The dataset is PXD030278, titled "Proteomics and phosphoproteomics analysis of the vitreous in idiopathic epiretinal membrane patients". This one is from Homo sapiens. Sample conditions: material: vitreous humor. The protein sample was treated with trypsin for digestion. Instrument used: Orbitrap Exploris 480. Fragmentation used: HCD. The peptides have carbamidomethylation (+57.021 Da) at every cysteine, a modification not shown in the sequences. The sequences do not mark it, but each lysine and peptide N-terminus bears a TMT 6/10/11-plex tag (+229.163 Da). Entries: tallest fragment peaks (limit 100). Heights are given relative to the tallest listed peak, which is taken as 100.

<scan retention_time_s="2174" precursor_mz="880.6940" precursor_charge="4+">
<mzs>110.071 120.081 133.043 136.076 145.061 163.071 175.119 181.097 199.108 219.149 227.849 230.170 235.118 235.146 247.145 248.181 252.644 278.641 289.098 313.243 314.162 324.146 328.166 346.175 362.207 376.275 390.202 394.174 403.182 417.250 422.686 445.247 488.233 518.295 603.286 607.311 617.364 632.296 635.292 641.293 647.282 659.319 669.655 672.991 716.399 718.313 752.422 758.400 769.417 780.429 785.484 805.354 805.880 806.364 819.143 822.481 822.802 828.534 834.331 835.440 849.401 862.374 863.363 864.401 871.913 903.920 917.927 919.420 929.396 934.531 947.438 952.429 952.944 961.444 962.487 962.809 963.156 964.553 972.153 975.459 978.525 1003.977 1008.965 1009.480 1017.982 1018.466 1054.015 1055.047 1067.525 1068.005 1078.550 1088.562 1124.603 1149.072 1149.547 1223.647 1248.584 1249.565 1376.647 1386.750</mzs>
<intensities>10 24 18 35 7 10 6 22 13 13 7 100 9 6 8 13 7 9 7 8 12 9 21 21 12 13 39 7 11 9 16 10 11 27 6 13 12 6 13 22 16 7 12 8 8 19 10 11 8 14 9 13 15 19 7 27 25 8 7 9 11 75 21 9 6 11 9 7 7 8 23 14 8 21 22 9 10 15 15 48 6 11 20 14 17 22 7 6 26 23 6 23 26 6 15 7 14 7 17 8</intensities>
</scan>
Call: CPCASGLLCQPHSHSLVYVCKPTFVGS
Probability correct: 99%
PTMs: only the fixed ones
Molecular formula: C148[13C]8H245N39[15N]2O43S4
Calculated mass: 3518.7337 Da
Backbone bonds with an ion: 20 of 26
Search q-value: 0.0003
Species: Homo sapiens
Specificity: one end was not made by the enzyme
Annotation: y2 (163.071); y6 (607.311); y7 (964.553); y8 (1124.603); y9 (1223.647); y10 (1386.750); b1 (390.202); b3 (647.282); b4 (718.313); b5 (805.354); b6 (862.374); b7 (975.459); b8 (1088.562); b9 (1248.584); b10 (1376.647); b12^2 (805.880); b13^2 (849.401); b14^2 (917.927); b15^2 (961.444); b15^3 (641.293); b16^2 (1017.982); b17^2 (1067.525); y2-H2O (145.061); b15-H2O^2 (952.429); b16-H2O^2 (1008.965); b16-NH3^2 (1009.480); a1 (362.207); int(PTF-H2O) (328.166); int(PTF) (346.175); int(PTFV) (445.247); int(VCK) (617.364); int(CKPT) (716.399); int(YVCK) (780.429); H immonium (110.071); F immonium (120.081); C(cam) immonium (133.043); Y immonium (136.076); cleaved tag (230.170)